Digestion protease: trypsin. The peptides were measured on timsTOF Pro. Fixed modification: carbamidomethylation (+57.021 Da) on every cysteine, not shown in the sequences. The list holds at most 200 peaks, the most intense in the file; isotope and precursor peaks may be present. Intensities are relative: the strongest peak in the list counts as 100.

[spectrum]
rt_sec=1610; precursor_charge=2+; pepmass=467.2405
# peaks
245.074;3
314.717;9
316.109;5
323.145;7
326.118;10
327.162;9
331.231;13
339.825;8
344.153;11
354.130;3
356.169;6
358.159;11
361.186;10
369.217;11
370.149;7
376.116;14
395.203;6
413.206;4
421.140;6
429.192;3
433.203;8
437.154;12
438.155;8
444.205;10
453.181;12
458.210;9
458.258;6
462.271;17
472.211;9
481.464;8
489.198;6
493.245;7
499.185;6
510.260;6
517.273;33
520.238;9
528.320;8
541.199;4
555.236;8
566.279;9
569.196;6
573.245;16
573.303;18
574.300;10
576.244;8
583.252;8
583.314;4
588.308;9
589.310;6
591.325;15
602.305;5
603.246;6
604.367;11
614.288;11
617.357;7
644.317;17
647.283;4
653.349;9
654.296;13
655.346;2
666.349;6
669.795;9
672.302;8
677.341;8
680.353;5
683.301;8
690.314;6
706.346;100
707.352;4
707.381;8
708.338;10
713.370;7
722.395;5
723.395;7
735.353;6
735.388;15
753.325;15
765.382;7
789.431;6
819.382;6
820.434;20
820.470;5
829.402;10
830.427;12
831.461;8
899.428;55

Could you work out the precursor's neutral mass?
932.466 Da, obtained as 2 × (m/z − 1.00728).

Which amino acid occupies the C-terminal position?
Lysine, i.e. K.

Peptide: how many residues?
8 amino acid residues.

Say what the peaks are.
y3 +LAK: 331.231
y4 +M: 462.271
y5 +E: 591.325
y6 +D: 706.346
b4: 472.211
b5 +M: 603.246
y5-H2O: 573.303
int(DEM): 376.116
y6 M+1: 707.352

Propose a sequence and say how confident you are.
NLDEMLAK (near certain, 98%)

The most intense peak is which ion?
For m/z 706.346, the assignment is y6: the last 6 residues (DEMLAK), charge 1+.

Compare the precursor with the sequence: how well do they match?
Calc. m/z 467.2391, error +2.9 ppm.

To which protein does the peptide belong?
Lipase/acylhydrolase domain protein (BruAb1_0083, Q57FT4), residues 139 to 146.

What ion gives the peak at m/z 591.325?
The peak at m/z 591.325 belongs to y5, i.e. the last 5 residues (EMLAK), charge 1+.